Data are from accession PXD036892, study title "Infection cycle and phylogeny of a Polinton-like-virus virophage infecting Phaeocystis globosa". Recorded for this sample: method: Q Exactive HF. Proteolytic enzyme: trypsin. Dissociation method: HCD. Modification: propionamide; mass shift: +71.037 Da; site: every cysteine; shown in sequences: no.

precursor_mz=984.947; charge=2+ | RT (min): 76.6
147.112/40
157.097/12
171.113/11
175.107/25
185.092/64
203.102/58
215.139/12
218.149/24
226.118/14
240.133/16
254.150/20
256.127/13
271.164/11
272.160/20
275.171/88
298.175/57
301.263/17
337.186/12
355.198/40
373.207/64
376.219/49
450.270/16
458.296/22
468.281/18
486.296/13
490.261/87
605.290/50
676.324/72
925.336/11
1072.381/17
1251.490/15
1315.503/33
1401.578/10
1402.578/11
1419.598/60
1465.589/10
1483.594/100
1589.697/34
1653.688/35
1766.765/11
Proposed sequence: TTLGLCVGSVMNCADNTGA, probability 60%
Measured neutral mass: 1967.879 Da
Interpreted peaks: 157.097 int(VG) | 171.113 int(LG) | 175.107 a2 | 185.092 b2-H2O | 203.102 b2 | 215.139 int(TL) | 254.150 int(TLG-H2O) | 272.160 int(TLG) | 298.175 b3-H2O | 355.198 b4-H2O | 373.207 b4 | 458.296 a5 | 468.281 b5-H2O | 486.296 b5 | 1465.589 y14-H2O | 1483.594 y14 | 1589.697 b15-H2O | 1653.688 y16 | 1766.765 y17